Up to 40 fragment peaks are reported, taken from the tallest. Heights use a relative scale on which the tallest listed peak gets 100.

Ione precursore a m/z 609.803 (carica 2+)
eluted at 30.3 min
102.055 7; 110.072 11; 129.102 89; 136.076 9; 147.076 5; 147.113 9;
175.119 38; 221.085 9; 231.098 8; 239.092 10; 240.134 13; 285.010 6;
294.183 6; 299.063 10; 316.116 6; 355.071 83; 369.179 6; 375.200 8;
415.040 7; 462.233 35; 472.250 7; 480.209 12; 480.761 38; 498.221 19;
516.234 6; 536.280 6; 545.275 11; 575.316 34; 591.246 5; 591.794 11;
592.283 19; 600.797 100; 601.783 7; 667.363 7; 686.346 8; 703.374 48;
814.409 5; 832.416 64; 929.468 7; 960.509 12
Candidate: EEKEQLSAER
Probability correct: 99%
PTMs: none | Theoretical neutral mass: 1217.5888 Da | Cleavages seen: 8 of 9 | Organism: Homo sapiens | Order not fixed by the main ion series: A8-E9
Fragment matches: {"102.055": "a1+", "175.119": "y1+", "231.098": "a2+", "369.179": "b3-H2O+", "375.200": "y3+", "462.233": "y4+", "472.250": "y8-NH3++", "480.761": "y8++", "498.221": "b4-H2O+", "516.234": "b4+", "536.280": "y9-H2O++", "545.275": "y9++", "575.316": "y5+", "600.797": "prec-H2O++", "686.346": "y6-NH3+", "703.374": "y6+", "814.409": "y7-H2O+", "832.416": "y7+", "960.509": "y8+"}

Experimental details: organism=Homo sapiens. The enzyme used for digestion was trypsin. The measurements used Q Exactive HF as the mass spectrometer and HCD for fragmentation.